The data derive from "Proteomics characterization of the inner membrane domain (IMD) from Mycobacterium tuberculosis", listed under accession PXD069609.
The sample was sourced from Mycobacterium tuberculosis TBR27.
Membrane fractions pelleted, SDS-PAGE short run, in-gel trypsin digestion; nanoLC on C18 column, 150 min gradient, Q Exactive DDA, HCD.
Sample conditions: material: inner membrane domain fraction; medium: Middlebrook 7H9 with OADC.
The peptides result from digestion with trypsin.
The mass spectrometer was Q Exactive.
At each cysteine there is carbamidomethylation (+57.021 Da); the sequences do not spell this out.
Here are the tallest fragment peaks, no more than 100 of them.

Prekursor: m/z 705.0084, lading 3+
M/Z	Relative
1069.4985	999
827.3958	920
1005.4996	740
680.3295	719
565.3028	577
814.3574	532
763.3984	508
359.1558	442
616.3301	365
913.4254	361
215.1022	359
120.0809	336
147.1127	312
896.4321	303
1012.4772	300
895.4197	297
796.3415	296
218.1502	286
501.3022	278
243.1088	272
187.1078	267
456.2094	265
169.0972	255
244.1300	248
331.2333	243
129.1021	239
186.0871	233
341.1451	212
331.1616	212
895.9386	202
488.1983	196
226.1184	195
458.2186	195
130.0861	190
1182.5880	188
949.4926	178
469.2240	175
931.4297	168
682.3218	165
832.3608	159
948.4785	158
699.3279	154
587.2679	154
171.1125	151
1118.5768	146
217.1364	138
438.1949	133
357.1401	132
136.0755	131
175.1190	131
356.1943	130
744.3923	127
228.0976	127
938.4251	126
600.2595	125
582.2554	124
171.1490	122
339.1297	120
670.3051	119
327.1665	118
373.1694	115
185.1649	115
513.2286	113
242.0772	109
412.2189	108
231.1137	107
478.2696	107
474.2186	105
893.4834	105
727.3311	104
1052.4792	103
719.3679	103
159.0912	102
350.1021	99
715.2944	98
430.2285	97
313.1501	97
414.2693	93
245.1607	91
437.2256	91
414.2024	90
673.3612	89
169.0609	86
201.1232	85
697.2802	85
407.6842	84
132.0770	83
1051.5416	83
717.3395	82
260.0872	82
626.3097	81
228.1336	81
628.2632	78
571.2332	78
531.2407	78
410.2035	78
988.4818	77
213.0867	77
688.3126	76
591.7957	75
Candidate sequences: {"VDSGVETGSVIGGQFDSM(ox)LAK": 0.99}
Modified residues: oxidation on M18
Chemical formula: C89H145N23O34S
Precursor mass error: -0.5 ppm
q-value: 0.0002
Protein: Biotin-dependent acyl-coenzyme A carboxylase alpha3 subunit (accA3, P96890)
Position in protein: 377-397
Organism: Mycobacterium tuberculosis
Neutral mass: 2112.003 Da
Residues the ladder does not order: V1-D2, S3-G4, V5-E6, G8-S9, G13-Q14
What each peak is: imm F = 120.08, y1-H2O = 129.10, y1-NH3 = 130.09, y1 = 147.11, internal-IG = 171.11, internal-GQ = 186.09, a2 = 187.11, y2-NH3 = 201.12, b2 = 215.10, y2 = 218.15, internal-SGV-H2O = 226.12, internal-IGG = 228.13, internal-DSG-H2O = 242.08, internal-GGQ = 243.11, internal-SGV = 244.13, internal-DSG = 260.09, a4 = 331.16, y3 = 331.23, b4-H2O = 341.15, internal-DSM(ox) = 350.10, internal-IGGQ = 356.19, b4 = 359.16, internal-SGVE = 373.17, y7++ = 414.20, y4-CH4SO = 414.27, y8-H2O++ = 469.22, y4 = 478.27, y5-CH4SO = 501.30, y5 = 565.30, b6 = 587.27, y11++ = 591.80, y6-CH4SO = 616.33, b7-H2O = 670.31, y6 = 680.33, b7 = 688.31, precursor-NH3+++ = 699.33, b8-H2O = 727.33, y7-CH4SO = 763.40, b9-H2O = 814.36, y7 = 827.40, b9 = 832.36, b10-H2O = 913.43, b10 = 931.43, y8-NH3 = 938.43, y9-CH4SO = 948.48, y9-CH4SO 13C = 949.49, y10-CH4SO = 1005.50, y9 = 1012.48, y10-NH3 = 1052.48, y10 = 1069.50, y11-CH4SO = 1118.58, y11 = 1182.59